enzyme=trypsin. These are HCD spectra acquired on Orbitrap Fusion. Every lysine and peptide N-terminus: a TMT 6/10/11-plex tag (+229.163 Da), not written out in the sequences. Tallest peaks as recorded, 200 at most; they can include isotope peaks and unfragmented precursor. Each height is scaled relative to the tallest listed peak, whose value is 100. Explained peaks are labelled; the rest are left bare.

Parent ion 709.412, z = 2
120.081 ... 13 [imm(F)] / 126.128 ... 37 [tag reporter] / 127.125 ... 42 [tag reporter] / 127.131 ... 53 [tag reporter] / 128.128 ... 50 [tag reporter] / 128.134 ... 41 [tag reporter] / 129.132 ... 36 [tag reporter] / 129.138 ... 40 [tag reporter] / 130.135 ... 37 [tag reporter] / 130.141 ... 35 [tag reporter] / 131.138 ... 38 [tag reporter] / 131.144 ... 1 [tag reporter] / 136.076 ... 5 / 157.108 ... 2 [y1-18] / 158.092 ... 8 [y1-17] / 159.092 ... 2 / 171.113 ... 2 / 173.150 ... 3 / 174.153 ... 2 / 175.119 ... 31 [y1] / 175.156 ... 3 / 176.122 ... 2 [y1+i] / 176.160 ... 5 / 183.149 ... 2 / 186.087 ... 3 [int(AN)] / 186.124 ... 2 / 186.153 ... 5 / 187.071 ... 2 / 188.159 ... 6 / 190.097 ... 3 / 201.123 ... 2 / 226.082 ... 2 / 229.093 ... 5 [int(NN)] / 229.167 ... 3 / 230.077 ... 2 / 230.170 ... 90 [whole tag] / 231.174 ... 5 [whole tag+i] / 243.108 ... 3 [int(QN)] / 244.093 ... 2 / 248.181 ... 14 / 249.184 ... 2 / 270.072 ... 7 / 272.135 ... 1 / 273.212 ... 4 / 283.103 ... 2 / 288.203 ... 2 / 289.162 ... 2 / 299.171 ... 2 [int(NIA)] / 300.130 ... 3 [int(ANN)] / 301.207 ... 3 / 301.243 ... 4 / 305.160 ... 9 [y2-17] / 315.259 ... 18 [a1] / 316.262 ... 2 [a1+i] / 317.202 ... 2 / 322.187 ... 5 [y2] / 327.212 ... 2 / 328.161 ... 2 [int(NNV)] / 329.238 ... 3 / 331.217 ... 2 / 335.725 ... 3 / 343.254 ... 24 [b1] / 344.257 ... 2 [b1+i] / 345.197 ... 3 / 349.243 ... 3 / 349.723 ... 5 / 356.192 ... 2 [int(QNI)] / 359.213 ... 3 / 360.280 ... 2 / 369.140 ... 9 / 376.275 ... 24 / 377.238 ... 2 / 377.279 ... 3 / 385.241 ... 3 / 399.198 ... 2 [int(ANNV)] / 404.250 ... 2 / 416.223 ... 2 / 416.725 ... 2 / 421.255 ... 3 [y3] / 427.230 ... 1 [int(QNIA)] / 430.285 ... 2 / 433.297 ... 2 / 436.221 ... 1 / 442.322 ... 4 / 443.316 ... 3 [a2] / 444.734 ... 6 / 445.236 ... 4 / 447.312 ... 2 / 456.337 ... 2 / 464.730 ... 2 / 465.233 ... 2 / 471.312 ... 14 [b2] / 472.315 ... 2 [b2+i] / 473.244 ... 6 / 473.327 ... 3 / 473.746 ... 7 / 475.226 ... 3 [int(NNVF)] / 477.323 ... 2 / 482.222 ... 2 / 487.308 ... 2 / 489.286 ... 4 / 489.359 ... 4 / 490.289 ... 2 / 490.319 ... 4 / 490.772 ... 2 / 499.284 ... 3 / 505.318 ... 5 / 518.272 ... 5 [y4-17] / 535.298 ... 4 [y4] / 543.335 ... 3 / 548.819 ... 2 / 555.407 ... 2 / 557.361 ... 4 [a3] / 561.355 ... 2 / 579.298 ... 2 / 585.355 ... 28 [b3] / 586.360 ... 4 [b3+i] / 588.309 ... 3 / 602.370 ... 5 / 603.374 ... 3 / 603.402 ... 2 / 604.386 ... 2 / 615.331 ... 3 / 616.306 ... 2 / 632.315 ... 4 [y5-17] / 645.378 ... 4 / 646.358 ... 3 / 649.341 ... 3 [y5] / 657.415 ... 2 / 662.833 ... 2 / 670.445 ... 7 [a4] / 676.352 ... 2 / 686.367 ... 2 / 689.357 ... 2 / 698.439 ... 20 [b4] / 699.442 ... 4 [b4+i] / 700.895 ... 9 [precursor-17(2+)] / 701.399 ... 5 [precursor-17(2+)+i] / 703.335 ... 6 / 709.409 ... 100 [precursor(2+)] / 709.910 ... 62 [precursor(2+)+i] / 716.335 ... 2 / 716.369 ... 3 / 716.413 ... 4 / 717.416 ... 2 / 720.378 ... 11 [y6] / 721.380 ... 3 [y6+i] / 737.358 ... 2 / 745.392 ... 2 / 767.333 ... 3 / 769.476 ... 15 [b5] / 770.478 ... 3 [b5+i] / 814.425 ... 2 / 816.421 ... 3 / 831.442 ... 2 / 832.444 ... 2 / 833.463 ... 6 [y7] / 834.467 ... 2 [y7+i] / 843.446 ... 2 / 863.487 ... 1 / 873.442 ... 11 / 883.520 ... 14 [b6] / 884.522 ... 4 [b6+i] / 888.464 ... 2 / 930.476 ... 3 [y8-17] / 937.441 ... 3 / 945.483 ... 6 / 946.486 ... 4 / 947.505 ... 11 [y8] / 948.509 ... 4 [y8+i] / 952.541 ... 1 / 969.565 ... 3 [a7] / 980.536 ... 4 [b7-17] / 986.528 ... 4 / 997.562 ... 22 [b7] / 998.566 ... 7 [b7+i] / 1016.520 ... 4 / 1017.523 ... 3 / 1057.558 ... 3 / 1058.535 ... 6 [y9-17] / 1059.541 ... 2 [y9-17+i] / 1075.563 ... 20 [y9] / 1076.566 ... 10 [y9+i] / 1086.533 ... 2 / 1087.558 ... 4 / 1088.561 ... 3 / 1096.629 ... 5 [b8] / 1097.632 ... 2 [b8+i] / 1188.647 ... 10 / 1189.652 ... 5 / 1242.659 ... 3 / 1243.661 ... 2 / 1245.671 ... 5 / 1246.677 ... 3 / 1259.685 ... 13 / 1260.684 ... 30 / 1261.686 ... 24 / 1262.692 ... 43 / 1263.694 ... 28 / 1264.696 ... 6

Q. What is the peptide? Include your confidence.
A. LQNIANNVFR
Confidence: confident